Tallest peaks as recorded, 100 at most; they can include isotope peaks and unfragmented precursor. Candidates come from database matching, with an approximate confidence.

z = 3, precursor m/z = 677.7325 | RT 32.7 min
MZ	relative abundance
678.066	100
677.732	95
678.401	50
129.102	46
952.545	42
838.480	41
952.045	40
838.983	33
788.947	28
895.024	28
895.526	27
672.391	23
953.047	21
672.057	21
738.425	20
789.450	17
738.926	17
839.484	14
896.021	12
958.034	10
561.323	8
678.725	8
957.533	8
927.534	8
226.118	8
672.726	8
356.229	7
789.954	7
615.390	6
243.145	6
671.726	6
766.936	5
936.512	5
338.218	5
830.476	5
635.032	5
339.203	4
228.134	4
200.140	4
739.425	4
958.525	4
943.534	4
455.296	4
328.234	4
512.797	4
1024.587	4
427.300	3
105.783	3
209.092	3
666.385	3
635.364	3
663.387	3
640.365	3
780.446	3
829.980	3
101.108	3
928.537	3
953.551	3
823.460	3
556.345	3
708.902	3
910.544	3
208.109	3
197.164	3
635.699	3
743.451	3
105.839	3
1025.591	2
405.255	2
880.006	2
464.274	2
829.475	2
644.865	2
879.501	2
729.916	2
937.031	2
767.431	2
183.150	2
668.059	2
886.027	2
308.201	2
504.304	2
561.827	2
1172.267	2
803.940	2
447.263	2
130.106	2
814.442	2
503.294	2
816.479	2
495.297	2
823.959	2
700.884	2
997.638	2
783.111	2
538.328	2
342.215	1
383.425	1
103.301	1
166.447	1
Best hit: KNIVTPRTPPPSQGKGR(+28.03)GL
Match probability: 0.75
Also possible: KNIVTPRTPPPSQGK(+28.03)GRGL (confidence 0.10); other (confidence 0.15)
The doubt is over which residue is modified.
Protein's organism: Homo sapiens
Observed mass: 2030.176 Da
Labelled peaks, assuming the first: 101.108: a1, 200.140: internal-NI-CO, 226.118: b2-NH3, 228.134: internal-NI, 243.145: b2, 308.201: y6^2, 328.234: a3, 338.218: b3-H2O, 339.203: b3-NH3, 356.229: b3, 405.255: b7^2, 427.300: a4, 447.263: b8-NH3^2, 455.296: b4, 464.274: y9^2, 495.297: b9-H2O^2, 504.304: b9^2, 512.797: y10^2, 538.328: b5-H2O, 556.345: b5, 561.323: y11^2, 561.827: y11^2+i, 615.390: y6, 635.032: y18^3, 635.364: y18^3+i, 635.699: y18^3+2i, 644.865: b12^2, 671.726: parent-H2O^3, 672.057: parent-NH3^3, 672.391: parent-NH3^3+i, 672.726: parent-NH3^3+2i, 677.732: parent^3, 678.066: parent^3+i, 678.401: parent^3+2i, 708.902: b13^2, 729.916: y14-NH3^2, 738.425: y14^2, 738.926: y14^2+i, 739.425: y14^2+2i, 743.451: y7, 788.947: y15^2, 789.450: y15^2+i, 789.954: y15^2+2i, 829.475: y16-H2O^2, 829.980: y16-H2O^2+i, 830.476: y8, 838.480: y16^2, 838.983: y16^2+i, 839.484: y16^2+2i, 886.027: y17-H2O^2, 895.024: y17^2, 895.526: y17^2+i, 896.021: y17^2+2i, 910.544: b8, 927.534: y9, 928.537: y9+i, 943.534: y18-NH3^2, 952.045: y18^2, 952.545: y18^2+i, 953.047: y18^2+2i, 953.551: y18^2+3i, 1024.587: y10, 1025.591: y10+i

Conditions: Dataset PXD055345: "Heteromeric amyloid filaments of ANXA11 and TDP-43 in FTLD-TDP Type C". The sample originates from Homo sapiens. Recorded for this sample: material: prefrontal cortex, sarkosyl-insoluble filament extract; clinical group: FTLD-TDP type C; extract: sarkosyl-insoluble, chymotrypsin digest; fraction: 5. The proteins had been digested by chymotrypsin. Setup: Q Exactive Plus, HCD.